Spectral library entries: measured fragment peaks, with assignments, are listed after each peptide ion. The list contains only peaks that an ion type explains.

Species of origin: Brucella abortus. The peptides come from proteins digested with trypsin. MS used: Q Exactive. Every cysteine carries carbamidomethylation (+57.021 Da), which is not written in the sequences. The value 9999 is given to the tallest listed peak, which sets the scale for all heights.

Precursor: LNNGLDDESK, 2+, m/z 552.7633
129.103/3002 "y1-H2O"
130.086/2712 "y1-NH3"
147.113/3013 "y1"
200.141/1710 "a2"
211.108/3005 "b2-NH3"
228.135/5788 "b2"
234.146/6222 "y2"
345.176/2343 "y3-H2O"
363.186/1835 "y3"
478.215/2352 "y4"
593.244/9999 "y5"
763.342/7468 "y7"
860.364/2600 "y8-NH3"
877.385/8064 "y8"
974.401/3268 "y9-NH3"
991.430/2482 "y9"
P(correct): 99%

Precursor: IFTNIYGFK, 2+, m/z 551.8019
120.081/9999 "F immonium"
129.102/1443 "y1-H2O"
130.086/1069 "y1-NH3"
136.076/552 "Y immonium"
147.113/1371 "y1"
216.099/2379 "int. TN"
233.165/7973 "a2"
249.124/355 "y4-NH3^2+"
261.159/1653 "b2"
294.183/1092 "y2"
329.182/1180 "int. TNI"
351.204/3349 "y3"
514.270/5634 "y4"
627.348/1810 "y5"
741.393/1889 "y6"
842.442/7856 "y7"
971.492/1357 "y8-H2O"
989.514/3357 "y8"
P(correct): 99%